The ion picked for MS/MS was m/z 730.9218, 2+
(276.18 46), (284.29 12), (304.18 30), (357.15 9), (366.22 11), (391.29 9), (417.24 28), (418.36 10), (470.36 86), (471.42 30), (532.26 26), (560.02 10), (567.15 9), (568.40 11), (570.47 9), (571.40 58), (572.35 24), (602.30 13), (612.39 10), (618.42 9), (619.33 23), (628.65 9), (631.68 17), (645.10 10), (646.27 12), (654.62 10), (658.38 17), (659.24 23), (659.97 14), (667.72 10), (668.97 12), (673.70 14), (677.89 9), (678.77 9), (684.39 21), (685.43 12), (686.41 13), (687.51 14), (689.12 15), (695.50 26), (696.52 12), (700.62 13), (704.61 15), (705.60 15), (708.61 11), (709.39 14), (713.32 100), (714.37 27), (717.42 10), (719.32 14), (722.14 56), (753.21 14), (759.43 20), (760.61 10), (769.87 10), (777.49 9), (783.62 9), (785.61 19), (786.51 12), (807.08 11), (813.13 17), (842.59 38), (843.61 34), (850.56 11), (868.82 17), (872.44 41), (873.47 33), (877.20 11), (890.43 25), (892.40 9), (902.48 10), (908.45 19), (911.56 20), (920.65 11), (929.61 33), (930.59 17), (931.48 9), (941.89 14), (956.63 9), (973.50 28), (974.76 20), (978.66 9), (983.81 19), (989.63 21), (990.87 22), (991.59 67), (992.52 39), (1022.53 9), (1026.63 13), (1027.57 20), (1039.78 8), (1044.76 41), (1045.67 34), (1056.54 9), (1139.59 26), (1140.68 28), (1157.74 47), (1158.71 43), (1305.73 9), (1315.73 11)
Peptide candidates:
1. (cam)-VFLDSGTLTPLLK 0.65
Identified fragments:
mz,ion
470.36,y4+
571.40,y5+
684.39,y6+
785.61,y7+
842.59,y8+
929.61,y9+
1044.76,y10+
1157.74,y11+
304.18,b2+
417.24,b3+
532.26,b4+
619.33,b5+
777.49,b7+
890.43,b8+
991.59,b9+
911.56,y9-H2O+
1026.63,y10-H2O+
1027.57,y10-NH3+
1140.68,y11-NH3+
658.38,b6-H2O+
759.43,b7-H2O+
872.44,b8-H2O+
973.50,b9-H2O+
276.18,a2+
722.14,parent-H2O++
418.36,b3+ isotope
471.42,y4+ isotope
572.35,y5+ isotope
685.43,y6+ isotope
760.61,b7-H2O+ isotope
930.59,y9+ isotope
992.52,b9+ isotope
1045.67,y10+ isotope
1158.71,y11+ isotope

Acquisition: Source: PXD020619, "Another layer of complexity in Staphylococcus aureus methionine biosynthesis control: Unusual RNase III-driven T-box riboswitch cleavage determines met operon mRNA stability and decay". The specimen is from Staphylococcus aureus subsp. aureus str. Newman. Digestion protease: trypsin. The experiment used CID for fragmentation. Fragment masses are of low resolution, good to about 0.5 m/z.